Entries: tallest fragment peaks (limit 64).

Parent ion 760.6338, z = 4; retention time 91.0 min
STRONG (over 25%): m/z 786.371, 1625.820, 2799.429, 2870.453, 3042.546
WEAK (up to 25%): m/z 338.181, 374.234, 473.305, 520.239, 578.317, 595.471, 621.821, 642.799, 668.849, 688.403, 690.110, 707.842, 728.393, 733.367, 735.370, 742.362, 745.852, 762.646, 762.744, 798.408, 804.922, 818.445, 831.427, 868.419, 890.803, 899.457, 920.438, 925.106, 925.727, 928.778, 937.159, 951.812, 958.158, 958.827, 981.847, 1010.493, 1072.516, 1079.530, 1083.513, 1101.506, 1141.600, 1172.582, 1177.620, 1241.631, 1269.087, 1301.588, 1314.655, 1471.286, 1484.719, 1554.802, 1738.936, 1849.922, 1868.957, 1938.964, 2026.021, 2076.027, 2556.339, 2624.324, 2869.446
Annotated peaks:
374.234 → y4
473.305 → y5
642.799 → b13-NH3++
668.849 → y13-H2O++
707.842 → b14++
733.367 → y14-H2O++
786.371 → b8
899.457 → b9
1083.513 → b11-H2O
1101.506 → b11
1177.620 → y12-CH4SO
1241.631 → y12
1301.588 → b13
1554.802 → y15
1625.820 → y16
1738.936 → y17
1849.922 → y18-H2O
1938.964 → y19
2026.021 → y20
Candidate: RLEASDGGLDSAELAAELGM[Oxidation]EHQAVVGAVK
Certainty: high, 90%
Calculated mass: 3038.4979 Da; Precursor error: +2.7 ppm; Explained intensity: 33%; Backbone bonds with an ion: 10 of 29; Observed mass: 3038.506 Da

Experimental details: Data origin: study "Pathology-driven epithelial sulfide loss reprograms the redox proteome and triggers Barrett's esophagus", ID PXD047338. Origin (species): Homo sapiens. The sample: material: esophageal biopsy. Cleaved with trypsin. The data come from timsTOF Pro 2.